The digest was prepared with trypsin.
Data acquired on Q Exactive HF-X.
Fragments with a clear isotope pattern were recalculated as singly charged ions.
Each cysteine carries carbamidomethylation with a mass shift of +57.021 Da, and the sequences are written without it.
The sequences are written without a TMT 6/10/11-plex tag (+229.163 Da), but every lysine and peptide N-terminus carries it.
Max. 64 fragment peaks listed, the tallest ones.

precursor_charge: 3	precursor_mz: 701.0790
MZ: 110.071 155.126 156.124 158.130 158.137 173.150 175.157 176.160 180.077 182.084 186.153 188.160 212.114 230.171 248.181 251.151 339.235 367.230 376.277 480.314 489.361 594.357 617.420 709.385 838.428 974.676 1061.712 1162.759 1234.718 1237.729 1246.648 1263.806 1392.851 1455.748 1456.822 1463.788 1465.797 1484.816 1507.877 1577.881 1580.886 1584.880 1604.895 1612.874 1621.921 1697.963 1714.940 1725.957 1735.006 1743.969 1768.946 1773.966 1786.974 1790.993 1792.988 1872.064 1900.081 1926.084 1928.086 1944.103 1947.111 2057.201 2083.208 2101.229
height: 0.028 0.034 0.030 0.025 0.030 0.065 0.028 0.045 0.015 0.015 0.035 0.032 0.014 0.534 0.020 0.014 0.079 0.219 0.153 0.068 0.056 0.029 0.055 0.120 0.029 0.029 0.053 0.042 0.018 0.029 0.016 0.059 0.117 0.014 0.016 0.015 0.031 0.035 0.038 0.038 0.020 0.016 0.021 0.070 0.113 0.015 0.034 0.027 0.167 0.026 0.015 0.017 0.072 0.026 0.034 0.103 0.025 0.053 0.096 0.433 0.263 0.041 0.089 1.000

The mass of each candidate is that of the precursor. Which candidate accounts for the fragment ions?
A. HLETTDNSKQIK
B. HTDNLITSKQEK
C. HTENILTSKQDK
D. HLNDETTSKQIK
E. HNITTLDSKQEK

Selected: D, HLNDETTSKQIK. Totals of matched b and y ions: 12 for A, 4 for B, 4 for C, 19 for D and 6 for E.

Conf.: 99%
Labelled peaks:
ion	m/z
y1	376.277
y2	489.361
y3	617.420
y4	974.676
y5	1061.712
y6	1162.759
y7	1263.806
y8	1392.851
y9	1507.877
y10	1621.921
y11	1735.006
b1	367.230
b2	480.314
b3	594.357
b4	709.385
b5	838.428
b9	1484.816
b10	1612.874
b11	1725.957
y10-NH3	1604.895
a1	339.235
a9	1456.822
a10	1584.880
a11	1697.963
precursor	2101.229
imm(H)	110.071
whole tag	230.171